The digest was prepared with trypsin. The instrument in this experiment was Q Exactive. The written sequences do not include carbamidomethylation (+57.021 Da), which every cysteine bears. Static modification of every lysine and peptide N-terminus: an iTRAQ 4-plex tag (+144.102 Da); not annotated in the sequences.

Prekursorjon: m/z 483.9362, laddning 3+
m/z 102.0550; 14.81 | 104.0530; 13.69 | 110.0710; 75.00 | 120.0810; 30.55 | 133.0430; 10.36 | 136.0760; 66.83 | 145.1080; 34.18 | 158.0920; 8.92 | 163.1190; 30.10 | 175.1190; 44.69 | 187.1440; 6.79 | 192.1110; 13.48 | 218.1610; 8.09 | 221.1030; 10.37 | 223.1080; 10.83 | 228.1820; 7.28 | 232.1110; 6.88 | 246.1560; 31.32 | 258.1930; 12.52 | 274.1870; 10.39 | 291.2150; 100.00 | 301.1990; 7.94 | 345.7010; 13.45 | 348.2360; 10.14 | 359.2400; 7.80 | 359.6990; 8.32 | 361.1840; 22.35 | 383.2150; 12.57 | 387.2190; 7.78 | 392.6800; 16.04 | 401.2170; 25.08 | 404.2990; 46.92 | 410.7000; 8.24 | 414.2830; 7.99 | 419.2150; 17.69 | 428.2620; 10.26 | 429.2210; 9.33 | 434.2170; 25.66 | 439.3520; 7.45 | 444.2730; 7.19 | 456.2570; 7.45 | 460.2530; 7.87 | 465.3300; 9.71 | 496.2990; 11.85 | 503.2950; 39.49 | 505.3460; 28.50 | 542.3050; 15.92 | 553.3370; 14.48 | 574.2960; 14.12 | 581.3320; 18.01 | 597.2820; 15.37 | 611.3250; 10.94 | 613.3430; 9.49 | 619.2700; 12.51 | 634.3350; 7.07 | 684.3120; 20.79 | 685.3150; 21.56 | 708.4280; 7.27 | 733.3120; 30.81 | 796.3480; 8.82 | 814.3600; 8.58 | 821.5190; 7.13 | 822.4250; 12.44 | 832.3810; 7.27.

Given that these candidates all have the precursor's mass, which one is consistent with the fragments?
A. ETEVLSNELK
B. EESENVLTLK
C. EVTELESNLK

EESENVLTLK (B). Count the b and y ions that match: 2 for A, 6 for B and 2 for C.

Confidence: 90%
Assignments:
| m/z | ion |
|---|---|
| 291.22 | y(1) |
| 404.30 | y(2) |
| 145.11 | intact tag |
| 246.16 | a(1) |
| 733.31 | b(5) |
| 505.35 | y(3) |
| 102.06 | imm. E |
| 619.27 | b(4) |
| 274.19 | y(1)-NH3 |
| 832.38 | b(6) |